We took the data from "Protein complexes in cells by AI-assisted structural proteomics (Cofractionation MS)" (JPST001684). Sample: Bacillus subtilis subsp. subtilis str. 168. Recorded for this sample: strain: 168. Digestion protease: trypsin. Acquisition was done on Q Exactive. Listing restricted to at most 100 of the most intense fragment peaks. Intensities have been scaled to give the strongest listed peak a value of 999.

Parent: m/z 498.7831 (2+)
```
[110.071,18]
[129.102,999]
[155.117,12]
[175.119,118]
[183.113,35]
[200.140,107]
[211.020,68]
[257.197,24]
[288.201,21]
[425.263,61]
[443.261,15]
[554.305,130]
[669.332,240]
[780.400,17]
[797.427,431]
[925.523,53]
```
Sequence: AKKDEHLR (0.99)
Calculated mass: 995.5512 Da; Precursor error: +0.4 ppm; Protein match: Lipoyl synthase (lipA, O32129); Precursor neutral mass: 995.552 Da; Residues whose order the peaks leave open: none
Identified fragments:
  175.119 y1
  288.201 y2
  425.263 y3
  554.305 y4
  669.332 y5
  797.427 y6
  925.523 y7
  200.140 b2
  443.261 b4
  780.400 y6-NH3
  183.113 b2-NH3
  257.197 internal-KK
  110.071 Imm-H